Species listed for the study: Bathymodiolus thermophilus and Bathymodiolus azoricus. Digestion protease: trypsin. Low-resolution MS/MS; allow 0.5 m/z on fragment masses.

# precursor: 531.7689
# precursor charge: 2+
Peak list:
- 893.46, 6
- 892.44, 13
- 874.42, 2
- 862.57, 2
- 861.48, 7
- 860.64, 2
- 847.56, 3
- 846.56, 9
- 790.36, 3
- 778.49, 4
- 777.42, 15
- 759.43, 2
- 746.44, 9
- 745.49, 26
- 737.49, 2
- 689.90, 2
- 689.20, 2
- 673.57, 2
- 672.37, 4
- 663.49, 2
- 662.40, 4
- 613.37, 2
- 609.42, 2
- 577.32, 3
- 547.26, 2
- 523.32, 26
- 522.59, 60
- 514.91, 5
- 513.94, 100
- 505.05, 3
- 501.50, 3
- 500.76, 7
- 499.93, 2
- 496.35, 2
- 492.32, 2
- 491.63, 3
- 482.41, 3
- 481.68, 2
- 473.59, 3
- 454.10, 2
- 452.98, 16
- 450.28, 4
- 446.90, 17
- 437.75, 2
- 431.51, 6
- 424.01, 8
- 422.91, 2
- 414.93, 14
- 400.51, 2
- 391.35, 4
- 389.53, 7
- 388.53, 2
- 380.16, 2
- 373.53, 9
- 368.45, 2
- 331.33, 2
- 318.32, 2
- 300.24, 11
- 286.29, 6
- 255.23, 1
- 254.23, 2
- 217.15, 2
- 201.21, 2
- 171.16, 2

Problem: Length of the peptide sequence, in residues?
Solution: The peptide is 10 residues long.

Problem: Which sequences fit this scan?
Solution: {"DTTPVVTSDK": "85%"}

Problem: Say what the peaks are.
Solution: 300.24 b3-H2O, 318.32 b3, 373.53 y7 2+, 414.93 y8-H2O 2+ or b4, 424.01 y8 2+, 450.28 y4, 496.35 b5-H2O, 522.59 precursor-H2O 2+, 613.37 b6, 745.49 y7, 746.44 y7 M+1, 846.56 y8, 847.56 y8 M+1

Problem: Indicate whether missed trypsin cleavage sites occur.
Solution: None.

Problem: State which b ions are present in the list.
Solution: b3 and b6.

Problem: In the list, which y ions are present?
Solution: y4, y7 and y8.